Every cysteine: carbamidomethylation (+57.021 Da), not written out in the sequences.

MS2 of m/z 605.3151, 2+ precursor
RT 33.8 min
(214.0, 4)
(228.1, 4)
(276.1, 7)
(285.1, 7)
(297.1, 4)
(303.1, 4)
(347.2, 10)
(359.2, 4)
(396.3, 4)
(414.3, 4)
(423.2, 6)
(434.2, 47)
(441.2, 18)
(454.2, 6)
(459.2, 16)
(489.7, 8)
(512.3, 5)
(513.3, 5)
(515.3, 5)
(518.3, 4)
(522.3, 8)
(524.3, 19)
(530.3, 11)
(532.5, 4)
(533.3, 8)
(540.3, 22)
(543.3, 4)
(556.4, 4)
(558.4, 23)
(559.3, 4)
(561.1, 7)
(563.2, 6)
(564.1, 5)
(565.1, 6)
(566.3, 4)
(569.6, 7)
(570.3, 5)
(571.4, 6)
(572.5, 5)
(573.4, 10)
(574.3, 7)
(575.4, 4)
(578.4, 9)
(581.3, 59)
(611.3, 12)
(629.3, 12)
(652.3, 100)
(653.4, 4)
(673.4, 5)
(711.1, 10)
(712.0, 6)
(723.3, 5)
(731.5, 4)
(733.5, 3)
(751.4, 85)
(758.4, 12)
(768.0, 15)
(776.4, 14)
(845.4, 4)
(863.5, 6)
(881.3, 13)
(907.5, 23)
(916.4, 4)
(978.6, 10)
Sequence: SGSAK[Formyl]VAFSATR
Probability: 90%
Alternative assignments: none found
Modifications: formylation on K5
Chemical formula: C51H84N16O18
Theoretical neutral mass: 1208.6150 Da
Matched intensity: 73%
Cleavages seen: 9 of 11
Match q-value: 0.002
Precursor neutral mass: 1208.616 Da
Order not fixed by the main ion series: S1-G2, T11-R12
Fragment matches:
* 276.1 = y2
* 347.2 = y3
* 434.2 = y4
* 581.3 = y5
* 652.3 = y6
* 751.4 = y7
* 907.5 = y8
* 454.2 = y8^2
* 978.6 = y9
* 489.7 = y9^2
* 533.3 = y10^2
* 303.1 = b4
* 459.2 = b5
* 558.4 = b6
* 629.3 = b7
* 776.4 = b8
* 863.5 = b9
* 733.5 = y7-H2O
* 524.3 = y10-H2O^2
* 285.1 = b4-H2O
* 441.2 = b5-H2O
* 540.3 = b6-H2O
* 611.3 = b7-H2O
* 758.4 = b8-H2O
* 845.4 = b9-H2O
* 916.4 = b10-H2O
* 530.3 = a6
* 559.3 = b6 isotope
* 653.4 = y6 isotope

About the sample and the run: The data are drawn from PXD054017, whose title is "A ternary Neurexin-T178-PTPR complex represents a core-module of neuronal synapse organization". Species in the dataset: Mus musculus and Rattus norvegicus. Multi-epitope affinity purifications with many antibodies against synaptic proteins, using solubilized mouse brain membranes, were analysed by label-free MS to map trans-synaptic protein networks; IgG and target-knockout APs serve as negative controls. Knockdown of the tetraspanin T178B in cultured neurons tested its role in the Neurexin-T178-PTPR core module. Sample conditions: material: brain membrane fraction; treatment: affinity purification with anti-NRX1-3; method: Orbitrap Elite, CID top10. Protease for the digest: trypsin. Fragmentation used: CID. MS2 resolution: low (0.5 m/z tolerance).